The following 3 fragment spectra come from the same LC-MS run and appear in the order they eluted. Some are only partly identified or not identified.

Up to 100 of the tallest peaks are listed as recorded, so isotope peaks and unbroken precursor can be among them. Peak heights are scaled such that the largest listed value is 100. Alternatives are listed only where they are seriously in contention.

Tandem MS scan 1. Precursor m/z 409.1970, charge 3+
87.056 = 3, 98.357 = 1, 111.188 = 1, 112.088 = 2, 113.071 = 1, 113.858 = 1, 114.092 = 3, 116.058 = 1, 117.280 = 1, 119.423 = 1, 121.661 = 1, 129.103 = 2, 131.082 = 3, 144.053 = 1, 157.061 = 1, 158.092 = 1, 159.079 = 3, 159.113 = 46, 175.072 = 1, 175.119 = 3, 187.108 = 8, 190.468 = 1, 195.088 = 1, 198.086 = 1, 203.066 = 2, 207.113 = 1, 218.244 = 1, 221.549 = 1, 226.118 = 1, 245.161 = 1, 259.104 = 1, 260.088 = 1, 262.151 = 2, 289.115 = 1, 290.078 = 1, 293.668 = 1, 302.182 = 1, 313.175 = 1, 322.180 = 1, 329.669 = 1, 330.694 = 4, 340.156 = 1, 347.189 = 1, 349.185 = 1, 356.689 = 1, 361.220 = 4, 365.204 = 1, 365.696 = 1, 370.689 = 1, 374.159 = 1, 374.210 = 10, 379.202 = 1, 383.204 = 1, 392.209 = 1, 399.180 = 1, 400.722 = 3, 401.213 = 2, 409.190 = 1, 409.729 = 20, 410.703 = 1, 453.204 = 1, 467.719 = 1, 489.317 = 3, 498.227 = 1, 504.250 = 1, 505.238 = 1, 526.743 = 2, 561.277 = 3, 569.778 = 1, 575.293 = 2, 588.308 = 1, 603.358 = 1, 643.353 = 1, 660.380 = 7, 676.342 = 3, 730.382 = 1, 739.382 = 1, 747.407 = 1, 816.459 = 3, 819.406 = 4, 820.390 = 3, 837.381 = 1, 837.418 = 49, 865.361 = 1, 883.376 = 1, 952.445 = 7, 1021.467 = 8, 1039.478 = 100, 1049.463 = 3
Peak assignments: 112.088: immonium R-17 | 157.061: internal SS-18 | 158.092: y1-17 | 159.113: a2 | 175.072: internal SS | 175.119: y1 | 187.108: b2 | 203.066: internal SD | 260.088: internal SDG | 262.151: y2 | 347.189: y6^2+ | 349.185: y3 | 467.719: y9-18^2+ | 569.778: y11^2+ | 575.293: y5-17 | 676.342: y6-17 | 819.406: y8-18 | 820.390: y8-17 | 837.418: y8 | 952.445: y9 | 1021.467: y10-18 | 1039.478: y10
Candidate peptides:
1. SVSDGSTSRSSR: probable, 95%
Error: -0.2 ppm
Explained intensity: 69%
Measured neutral mass: 1224.569 Da
Order not fixed by the main ion series: G5-S6, T7-R9

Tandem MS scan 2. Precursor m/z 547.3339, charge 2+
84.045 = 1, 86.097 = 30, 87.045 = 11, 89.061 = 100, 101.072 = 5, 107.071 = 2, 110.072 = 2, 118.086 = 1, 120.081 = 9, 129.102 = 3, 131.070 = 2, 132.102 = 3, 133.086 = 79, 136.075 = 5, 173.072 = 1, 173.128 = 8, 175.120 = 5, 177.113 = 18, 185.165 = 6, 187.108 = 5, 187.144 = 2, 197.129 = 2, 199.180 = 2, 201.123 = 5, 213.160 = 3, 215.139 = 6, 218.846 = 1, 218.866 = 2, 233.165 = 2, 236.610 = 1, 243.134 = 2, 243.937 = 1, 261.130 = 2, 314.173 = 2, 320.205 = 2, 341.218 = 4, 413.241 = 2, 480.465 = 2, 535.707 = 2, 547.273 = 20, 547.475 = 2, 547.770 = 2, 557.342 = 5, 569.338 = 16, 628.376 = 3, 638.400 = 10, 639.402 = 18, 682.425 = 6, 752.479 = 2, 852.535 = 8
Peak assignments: no assignments
Candidate peptides: unidentified
Measured neutral mass: 1092.653 Da

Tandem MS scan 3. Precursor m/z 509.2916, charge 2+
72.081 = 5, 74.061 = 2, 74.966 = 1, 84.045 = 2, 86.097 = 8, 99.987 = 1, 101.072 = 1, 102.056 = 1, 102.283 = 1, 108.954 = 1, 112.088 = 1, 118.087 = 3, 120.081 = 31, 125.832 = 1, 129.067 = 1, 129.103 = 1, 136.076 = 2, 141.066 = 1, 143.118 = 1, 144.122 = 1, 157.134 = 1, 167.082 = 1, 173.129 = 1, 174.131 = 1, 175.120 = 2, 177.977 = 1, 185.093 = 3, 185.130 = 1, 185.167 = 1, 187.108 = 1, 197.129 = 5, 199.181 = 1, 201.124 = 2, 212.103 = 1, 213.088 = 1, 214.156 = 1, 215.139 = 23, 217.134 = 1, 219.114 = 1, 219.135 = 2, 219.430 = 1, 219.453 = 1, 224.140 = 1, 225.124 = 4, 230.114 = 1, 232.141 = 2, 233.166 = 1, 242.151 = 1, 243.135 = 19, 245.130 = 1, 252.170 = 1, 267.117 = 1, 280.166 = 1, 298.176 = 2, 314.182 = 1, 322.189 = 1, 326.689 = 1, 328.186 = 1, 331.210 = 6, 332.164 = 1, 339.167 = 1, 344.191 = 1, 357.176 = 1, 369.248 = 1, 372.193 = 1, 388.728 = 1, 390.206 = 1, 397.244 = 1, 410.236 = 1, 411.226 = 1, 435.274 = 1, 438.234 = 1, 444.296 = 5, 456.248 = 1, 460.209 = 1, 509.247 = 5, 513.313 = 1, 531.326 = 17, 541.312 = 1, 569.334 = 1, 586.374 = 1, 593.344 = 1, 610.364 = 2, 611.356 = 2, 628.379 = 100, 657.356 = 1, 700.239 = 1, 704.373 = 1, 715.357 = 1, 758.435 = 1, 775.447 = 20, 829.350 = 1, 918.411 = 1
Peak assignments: no assignments
Candidate peptides: unknown
Measured neutral mass: 1016.569 Da

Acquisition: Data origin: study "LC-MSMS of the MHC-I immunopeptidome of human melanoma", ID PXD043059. The sample was obtained from Homo sapiens. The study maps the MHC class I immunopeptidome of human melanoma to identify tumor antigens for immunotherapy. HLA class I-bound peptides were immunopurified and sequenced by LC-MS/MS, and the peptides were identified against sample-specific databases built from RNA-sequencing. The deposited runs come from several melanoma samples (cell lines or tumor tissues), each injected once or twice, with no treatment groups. Undigested sample; no protease applied. Instrument used: orbitrap.